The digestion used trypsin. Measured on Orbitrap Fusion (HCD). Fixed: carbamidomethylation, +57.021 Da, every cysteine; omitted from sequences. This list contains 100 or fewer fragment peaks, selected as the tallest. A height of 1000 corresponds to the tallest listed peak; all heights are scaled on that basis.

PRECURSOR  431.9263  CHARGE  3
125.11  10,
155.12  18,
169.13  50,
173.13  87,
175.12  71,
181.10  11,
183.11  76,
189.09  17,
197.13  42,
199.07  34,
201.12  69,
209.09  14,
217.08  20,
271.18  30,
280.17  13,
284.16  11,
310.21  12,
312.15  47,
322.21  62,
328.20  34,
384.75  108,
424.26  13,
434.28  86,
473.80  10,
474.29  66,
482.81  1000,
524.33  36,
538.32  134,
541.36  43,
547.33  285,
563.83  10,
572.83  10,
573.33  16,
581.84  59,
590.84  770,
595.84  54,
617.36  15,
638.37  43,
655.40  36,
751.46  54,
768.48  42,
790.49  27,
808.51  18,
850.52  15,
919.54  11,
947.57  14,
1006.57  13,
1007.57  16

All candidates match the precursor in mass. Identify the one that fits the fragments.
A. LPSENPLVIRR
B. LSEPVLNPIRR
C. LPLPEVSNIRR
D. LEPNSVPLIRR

LSEPVLNPIRR, listed as B.

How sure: 0.99
Annotated peaks:
169.13,internal-PV-28
173.13,a2
175.12,y1
183.11,b2-18
189.09,internal-SE-28
197.13,internal-PV
199.07,internal-SE-18
201.12,b2
217.08,internal-SE
271.18,y4^2
310.21,internal-PVL
312.15,b3-18
322.21,y8^3
328.20,y5^2
384.75,y6^2
424.26,internal-PVLN
434.28,y7^2
474.29,y8-17^2
482.81,y8^2
524.33,y4-17
538.32,y9-18^2
541.36,y4
547.33,y9^2
581.84,y10-18^2
590.84,y10^2
638.37,y5-17
655.40,y5
751.46,y6-17
768.48,y6
850.52,y7-17
947.57,y8-17